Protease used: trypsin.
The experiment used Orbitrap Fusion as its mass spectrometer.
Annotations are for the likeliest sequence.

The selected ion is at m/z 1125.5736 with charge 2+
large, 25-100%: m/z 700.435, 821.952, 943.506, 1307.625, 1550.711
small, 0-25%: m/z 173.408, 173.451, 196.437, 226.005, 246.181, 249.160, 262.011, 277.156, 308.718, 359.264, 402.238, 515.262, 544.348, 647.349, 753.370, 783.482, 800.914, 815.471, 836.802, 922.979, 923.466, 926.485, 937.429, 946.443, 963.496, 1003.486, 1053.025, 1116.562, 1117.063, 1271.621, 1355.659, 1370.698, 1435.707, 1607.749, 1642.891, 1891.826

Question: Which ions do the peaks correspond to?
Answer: 246.181: y2; 249.160: a2; 277.156: b2; 359.264: y3; 544.348: y5; 700.435: y7; 815.471: y8; 821.952: y15^2; 922.979: y17^2; 926.485: y9-NH3; 937.429: b17-H2O^2; 943.506: y9; 946.443: b17^2; 1116.562: parent-H2O^2; 1117.063: parent-NH3^2; 1307.625: b11; 1435.707: b12; 1550.711: b13; 1607.749: b14; 1642.891: y15

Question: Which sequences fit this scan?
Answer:
- IYESDPFARLDQDGVGQLVK	very strong, 99%

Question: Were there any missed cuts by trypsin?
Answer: 1 missed, following R9.

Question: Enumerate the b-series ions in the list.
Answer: b2, b11, b12, b13, b14 and b17.

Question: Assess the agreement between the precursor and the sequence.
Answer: Calc. m/z 1125.5737, error -0.1 ppm.

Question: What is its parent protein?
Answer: Pyruvate, phosphate dikinase (ppdK, A0A3E2VQK9, Enterocloster citroniae), residues 796 to 815.